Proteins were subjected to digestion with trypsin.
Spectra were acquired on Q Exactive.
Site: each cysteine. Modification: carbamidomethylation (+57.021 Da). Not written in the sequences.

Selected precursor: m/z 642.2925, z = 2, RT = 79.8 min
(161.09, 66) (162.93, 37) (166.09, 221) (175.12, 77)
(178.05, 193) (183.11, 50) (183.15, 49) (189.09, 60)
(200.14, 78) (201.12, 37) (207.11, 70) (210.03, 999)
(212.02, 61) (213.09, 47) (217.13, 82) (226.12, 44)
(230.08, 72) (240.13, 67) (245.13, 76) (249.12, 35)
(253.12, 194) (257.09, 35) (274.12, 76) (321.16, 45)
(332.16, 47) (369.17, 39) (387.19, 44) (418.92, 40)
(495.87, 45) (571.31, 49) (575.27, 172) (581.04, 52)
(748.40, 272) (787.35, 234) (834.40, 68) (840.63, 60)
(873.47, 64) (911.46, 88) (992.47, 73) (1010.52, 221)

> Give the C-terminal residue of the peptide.
Phenylalanine [F].

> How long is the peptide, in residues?
The peptide is 11 residues long.

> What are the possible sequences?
{"TSEKEPDPFSF": "high"}

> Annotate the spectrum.
161.09 -> a2 | 166.09 -> y1 | 189.09 -> b2 | 253.12 -> y2 | 332.16 -> internal-PFS | 387.19 -> internal-EKE | 575.27 -> b5 | 787.35 -> b7

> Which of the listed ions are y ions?
y1 and y2.